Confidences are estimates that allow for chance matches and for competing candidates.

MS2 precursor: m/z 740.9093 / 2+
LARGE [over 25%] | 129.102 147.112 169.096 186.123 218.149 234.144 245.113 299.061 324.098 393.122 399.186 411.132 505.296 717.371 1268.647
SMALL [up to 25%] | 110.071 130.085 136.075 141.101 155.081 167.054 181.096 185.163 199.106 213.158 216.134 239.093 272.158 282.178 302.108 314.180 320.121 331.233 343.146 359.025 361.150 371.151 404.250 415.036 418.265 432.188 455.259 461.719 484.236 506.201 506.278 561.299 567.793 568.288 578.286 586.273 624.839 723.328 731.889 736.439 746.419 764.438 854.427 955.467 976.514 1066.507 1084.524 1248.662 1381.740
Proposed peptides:
1) VLK(+57.02)QTHPDTGISK (likely)
Precursor neutral mass: 1479.804 Da
Identified fragments: 717.371 = y(7)+ | 129.102 = y(1)-H2O+ | 234.144 = y(2)+ | 147.112 = y(1)+ | 1268.647 = y(11)+ | 505.296 = y(5)+ | 185.163 = a(2)+ | 955.467 = y(9)+ | 1381.740 = y(12)+ | 976.514 = b(8)+ | 216.134 = y(2)-H2O+ | 854.427 = y(8)+ | 567.793 = b(10)++ | 736.439 = a(6)+ | 110.071 = imm. H | 764.438 = b(6)+ | 1066.507 = y(10)-NH3+ | 130.085 = y(1)-NH3+ | 404.250 = y(4)+ | 746.419 = b(6)-H2O+ | 484.236 = int(PDTGI) | 371.151 = int(PDTG) | 213.158 = b(2)+ | 731.889 = parent-H2O++ | 272.158 = int(TGI)

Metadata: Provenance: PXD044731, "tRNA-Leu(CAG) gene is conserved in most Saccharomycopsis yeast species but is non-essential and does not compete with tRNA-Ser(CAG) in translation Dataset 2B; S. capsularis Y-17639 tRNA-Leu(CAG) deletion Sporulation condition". The specimen is from Saccharomycopsis capsularis. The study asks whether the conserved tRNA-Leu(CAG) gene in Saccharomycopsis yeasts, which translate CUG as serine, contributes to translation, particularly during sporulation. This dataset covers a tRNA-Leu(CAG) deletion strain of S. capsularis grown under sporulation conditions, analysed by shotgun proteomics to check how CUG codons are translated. The sample: strain: NRRL Y-17639; genotype: tRNA-Leu(CAG) deletion; material: cells; treatment: sporulation condition; medium: YM agar; time: 24 days at 25 °C. The peptides come from proteins digested with trypsin. Acquired on Q Exactive. Note that fragments of known charge are reported as if singly charged.